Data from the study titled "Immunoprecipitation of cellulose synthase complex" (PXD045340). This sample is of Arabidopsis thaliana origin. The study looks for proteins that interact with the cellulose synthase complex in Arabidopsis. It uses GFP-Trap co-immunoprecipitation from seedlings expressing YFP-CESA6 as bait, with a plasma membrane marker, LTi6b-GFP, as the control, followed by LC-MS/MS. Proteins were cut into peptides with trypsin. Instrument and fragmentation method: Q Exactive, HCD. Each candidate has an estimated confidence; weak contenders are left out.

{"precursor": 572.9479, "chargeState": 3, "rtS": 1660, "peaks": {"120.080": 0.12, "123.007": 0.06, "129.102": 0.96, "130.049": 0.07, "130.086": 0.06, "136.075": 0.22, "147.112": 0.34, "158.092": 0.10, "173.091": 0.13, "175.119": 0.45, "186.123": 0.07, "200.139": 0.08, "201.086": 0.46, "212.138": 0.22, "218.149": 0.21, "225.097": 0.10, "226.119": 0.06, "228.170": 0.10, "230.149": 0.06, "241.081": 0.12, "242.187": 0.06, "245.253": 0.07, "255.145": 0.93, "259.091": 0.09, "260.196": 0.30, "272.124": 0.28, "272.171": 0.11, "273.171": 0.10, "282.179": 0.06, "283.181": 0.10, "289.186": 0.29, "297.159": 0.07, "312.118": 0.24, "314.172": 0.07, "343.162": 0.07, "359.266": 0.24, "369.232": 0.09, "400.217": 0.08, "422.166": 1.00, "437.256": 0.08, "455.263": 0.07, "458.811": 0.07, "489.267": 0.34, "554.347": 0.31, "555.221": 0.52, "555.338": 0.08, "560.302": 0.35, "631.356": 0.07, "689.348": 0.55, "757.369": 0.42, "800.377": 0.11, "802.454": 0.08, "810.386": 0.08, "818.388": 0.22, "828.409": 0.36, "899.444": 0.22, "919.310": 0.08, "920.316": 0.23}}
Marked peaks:
| m/z | ion |
|---|---|
| 147.112 | y1+ |
| 218.149 | y2+ |
| 289.186 | y3+ |
| 489.267 | y5+ |
| 560.302 | y6+ |
| 689.348 | y7+ |
| 818.388 | y8+ |
| 242.187 | b2+ |
| 757.369 | b6+ |
| 828.409 | b7+ |
| 899.444 | b8+ |
| 129.102 | y1-H2O+ |
| 130.086 | y1-NH3+ |
| 200.139 | y2-H2O+ |
| 400.217 | y4-H2O+ |
| 800.377 | y8-H2O+ |
| 272.124 | EAA internal |
| 343.162 | AAEA internal |
Best hit: KLQEEEAAEEAAEAAK [99%]
Mods: none; Molecular formula: C71H117N19O30; Monoisotopic mass: 1715.8214 Da; Intensity explained: 40%; Bonds covered: 10 of 15; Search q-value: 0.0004; Precursor neutral mass: 1715.822 Da; Order not shown by the fragments: K1-L2, Q3-E6, A12-E13